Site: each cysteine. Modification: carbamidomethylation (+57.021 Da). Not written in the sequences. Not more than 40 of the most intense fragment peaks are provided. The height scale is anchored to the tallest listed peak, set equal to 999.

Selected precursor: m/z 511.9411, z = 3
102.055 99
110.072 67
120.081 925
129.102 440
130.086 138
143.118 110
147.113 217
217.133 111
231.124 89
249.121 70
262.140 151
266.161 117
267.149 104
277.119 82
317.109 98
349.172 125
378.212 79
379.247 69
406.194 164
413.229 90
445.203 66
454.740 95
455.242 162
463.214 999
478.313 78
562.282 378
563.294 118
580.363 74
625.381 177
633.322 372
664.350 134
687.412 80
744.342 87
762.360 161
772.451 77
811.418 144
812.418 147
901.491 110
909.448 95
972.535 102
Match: KHIVFFEAVGGSDK
Posterior probability: 0.99
Precursor error: +1.8 ppm | Share of listed intensity explained: 77% | Backbone bonds with an ion: 12 of 13 | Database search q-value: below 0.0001 | Stretches of unproven order: K1-H2
Ions assigned:
y5	463.214
Imm-F	120.081
y1-H2O	129.102
y6	562.282
y7	633.322
y1	147.113
b5	625.381
y4	406.194
y8	762.360
y2	262.140
y1-NH3	130.086
y3	349.172
b2	266.161
b7	901.491
b8	972.535
Imm-E	102.055
int(GGSD)	317.109
int(FE)	277.119
b6-NH3^2	378.212
b4	478.313
b6	772.451
int(FE-CO)	249.121
b3	379.247
Imm-H	110.072
y5-H2O	445.203

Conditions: This sample is of Helicobacter cinaedi CCUG 18818 = ATCC BAA-847 origin. Experimental condition: strain: ATCC BAA-847. Digestion enzyme: trypsin. Data were collected on Q Exactive HF.